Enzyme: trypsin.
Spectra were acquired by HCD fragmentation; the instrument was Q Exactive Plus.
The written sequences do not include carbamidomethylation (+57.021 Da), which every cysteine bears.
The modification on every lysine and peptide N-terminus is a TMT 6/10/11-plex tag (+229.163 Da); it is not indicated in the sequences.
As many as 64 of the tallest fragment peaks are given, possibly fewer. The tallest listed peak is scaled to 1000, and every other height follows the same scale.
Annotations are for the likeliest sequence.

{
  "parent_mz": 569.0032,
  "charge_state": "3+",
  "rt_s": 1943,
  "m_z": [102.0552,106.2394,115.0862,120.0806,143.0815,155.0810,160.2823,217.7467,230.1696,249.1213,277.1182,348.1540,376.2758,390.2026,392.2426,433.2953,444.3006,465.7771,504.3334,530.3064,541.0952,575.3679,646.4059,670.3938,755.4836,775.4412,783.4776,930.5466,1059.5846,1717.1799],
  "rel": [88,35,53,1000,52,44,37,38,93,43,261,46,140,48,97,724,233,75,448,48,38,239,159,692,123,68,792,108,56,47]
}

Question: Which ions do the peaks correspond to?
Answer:
mz,ion
376.2758,y1+
433.2953,y2+
504.3334,y3+
575.3679,y4+
646.4059,y5+
775.4412,y6+
444.3006,b2+
670.3938,b4+
783.4776,b5+
930.5466,b6+
1059.5846,b7+
755.4836,a5+
115.0862,int. AA-CO
143.0815,int. AA
249.1213,int. FE-CO
277.1182,int. FE
348.1540,int. FEA
390.2026,int. EIF
102.0552,Imm-E
120.0806,Imm-F
230.1696,intact tag

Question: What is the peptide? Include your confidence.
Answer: TLPEIFEAAAGK
Match confidence: 99%

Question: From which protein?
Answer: Small glutamine-rich tetratricopeptide repeat-containing protein beta (SGTA, A0A8V1AGW4), residues 57 to 68 (not unique: other genes encoding it, 1).

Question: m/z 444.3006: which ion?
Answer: Ion: b2+. m/z: 444.3006. Corresponds to the first 2 residues (TL), charge 1+.

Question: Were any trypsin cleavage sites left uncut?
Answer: No site was missed.